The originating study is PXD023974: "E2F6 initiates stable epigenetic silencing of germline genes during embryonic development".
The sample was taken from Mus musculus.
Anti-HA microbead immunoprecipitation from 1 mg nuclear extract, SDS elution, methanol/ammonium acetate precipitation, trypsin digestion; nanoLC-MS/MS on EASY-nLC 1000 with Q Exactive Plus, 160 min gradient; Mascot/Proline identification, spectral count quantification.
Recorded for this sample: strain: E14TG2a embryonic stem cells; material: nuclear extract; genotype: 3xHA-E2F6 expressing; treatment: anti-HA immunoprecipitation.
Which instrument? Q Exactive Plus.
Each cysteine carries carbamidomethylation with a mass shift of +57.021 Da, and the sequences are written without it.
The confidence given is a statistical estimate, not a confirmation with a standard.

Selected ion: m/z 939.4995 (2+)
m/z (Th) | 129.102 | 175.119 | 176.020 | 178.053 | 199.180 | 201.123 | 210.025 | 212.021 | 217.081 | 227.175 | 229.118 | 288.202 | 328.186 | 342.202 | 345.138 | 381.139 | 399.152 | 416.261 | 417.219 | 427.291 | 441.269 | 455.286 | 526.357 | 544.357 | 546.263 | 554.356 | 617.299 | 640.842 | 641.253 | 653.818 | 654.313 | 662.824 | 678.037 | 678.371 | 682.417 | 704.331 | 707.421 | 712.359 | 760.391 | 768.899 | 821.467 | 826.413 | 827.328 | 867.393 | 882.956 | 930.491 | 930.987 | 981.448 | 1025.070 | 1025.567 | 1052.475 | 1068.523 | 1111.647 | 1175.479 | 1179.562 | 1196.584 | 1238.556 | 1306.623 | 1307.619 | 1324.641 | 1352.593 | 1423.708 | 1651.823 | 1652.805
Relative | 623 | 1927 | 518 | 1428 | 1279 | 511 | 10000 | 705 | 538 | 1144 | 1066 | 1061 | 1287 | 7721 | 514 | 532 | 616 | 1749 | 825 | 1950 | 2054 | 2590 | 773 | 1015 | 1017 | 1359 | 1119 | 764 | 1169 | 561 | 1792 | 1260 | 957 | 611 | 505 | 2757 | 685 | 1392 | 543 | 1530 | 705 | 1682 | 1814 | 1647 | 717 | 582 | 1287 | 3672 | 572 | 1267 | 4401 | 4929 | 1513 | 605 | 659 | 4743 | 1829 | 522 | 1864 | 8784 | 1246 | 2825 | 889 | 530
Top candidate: LLDLVQQSCNYKQLR - very strong, 99%
Modified residues: only the fixed ones; Theoretical neutral mass: 1876.9829 Da; Error: +0.8 ppm; Matched intensity: 61%; Source protein: NHP2-like protein 1 (Snu13, Q9D0T1); Protein positions: 22-36; Observed mass: 1876.984 Da; Order taken from the database: S8-C9
Marked peaks: 175.119 (y1) | 288.202 (y2) | 416.261 (y3) | 544.357 (y4) | 707.421 (y5) | 821.467 (y6) | 1068.523 (y8) | 1196.584 (y9) | 1324.641 (y10) | 662.824 (y10++) | 1423.708 (y11) | 712.359 (y11++) | 768.899 (y12++) | 1651.823 (y13) | 826.413 (y13++) | 882.956 (y14++) | 227.175 (b2) | 342.202 (b3) | 455.286 (b4) | 554.356 (b5) | 682.417 (b6) | 1179.562 (y9-NH3) | 1306.623 (y10-H2O) | 1307.619 (y10-NH3) | 653.818 (y10-H2O++) | 654.313 (y10-NH3++) | 760.391 (y12-NH3++) | 199.180 (a2) | 427.291 (a4) | 526.357 (a5) | 930.491 (p-H2O++) | 930.987 (p-NH3++) | 201.123 (int(LD-CO)) | 229.118 (int(LD)) | 328.186 (int(DLV)) | 441.269 (int(LDLV)) | 1652.805 (y13 13C)